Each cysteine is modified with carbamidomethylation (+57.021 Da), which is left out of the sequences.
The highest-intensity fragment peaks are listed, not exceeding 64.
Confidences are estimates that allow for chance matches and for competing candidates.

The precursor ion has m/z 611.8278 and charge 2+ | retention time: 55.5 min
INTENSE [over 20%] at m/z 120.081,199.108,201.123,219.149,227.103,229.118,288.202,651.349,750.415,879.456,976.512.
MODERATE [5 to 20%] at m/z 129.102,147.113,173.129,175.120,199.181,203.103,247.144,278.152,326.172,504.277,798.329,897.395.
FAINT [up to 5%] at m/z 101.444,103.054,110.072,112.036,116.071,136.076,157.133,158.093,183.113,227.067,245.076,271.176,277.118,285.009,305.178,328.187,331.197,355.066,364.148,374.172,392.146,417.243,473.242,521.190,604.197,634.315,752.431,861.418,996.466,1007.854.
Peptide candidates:
#1 FVPEVFSELR, near certain
PTMs: none | Elemental formula: C58H87N13O16 | Bond coverage: 8 of 9 | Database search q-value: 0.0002 | Precursor neutral mass: 1221.641 Da
Peak annotations: Imm-F (120.081) | y8 (976.512) | y6 (750.415) | internal PE (227.103) | y7 (879.456) | y5 (651.349) | a2 (219.149) | internal EV-CO (201.123) | internal PE-CO (199.108) | internal EV (229.118) | y2 (288.202) | y1 (175.120) | y5^2+ (326.172) | y4 (504.277) | b2 (247.144) | y1-NH3 (158.093) | y5-NH3 (634.315) | y3 (417.243) | y2-NH3 (271.176) | b4 (473.242) | internal FSE (364.148)

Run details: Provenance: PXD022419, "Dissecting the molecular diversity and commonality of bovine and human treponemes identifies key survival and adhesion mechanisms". Cleavage enzyme: trypsin. MS/MS acquired on Q Exactive.